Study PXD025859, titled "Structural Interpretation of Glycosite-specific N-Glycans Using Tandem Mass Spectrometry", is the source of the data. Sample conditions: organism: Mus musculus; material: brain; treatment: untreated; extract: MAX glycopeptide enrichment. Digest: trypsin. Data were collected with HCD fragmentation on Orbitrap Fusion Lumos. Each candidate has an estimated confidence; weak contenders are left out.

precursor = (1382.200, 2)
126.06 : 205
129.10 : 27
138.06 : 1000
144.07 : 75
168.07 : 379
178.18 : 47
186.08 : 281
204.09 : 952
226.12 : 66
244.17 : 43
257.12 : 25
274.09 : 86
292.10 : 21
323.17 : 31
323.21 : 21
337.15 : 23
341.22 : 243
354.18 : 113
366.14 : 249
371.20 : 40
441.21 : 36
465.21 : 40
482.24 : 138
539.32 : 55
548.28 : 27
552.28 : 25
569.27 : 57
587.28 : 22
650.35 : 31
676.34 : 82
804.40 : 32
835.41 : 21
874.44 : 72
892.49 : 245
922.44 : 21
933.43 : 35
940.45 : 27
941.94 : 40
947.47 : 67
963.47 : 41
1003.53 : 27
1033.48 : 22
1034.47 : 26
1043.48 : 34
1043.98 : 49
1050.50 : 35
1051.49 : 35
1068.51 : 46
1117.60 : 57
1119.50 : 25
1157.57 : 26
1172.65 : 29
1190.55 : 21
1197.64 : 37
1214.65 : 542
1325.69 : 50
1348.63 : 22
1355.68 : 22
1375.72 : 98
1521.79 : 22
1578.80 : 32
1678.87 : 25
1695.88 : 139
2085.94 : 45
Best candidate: GSGVAQSPQQQPQQQPPQPQQPTPPK, probability 90%
Molecular formula: C118H187N37O40
Calculated mass: 2762.3736 Da
Intensity explained: 34%
Bond coverage: 9 of 25
From protein: Phosphofurin acidic cluster sorting protein 1 (Pacs1, Q8K212)
Residues: 22-47
Observed mass: 2762.385 Da
What each peak is: 129.10 = y1-18, 244.17 = y2, 323.17 = int QPP, 323.21 = y3-18, 341.22 = y3, 354.18 = b5-18, 441.21 = int QSPQ, 482.24 = b6-18, 539.32 = y5, 548.28 = int PPQPQ, 569.27 = b7-18, 587.28 = b7, 650.35 = y6-17, 676.34 = int PQQQPP, 892.49 = y8, 922.44 = b10-18, 940.45 = b10, 1003.53 = y9-17, 1050.50 = b11-18, 1051.49 = b11-18+i, 1068.51 = b11, 1117.60 = y10, 1197.64 = y11-17, 1214.65 = y11, 1325.69 = y12-17, 1678.87 = y15-17, 1695.88 = y15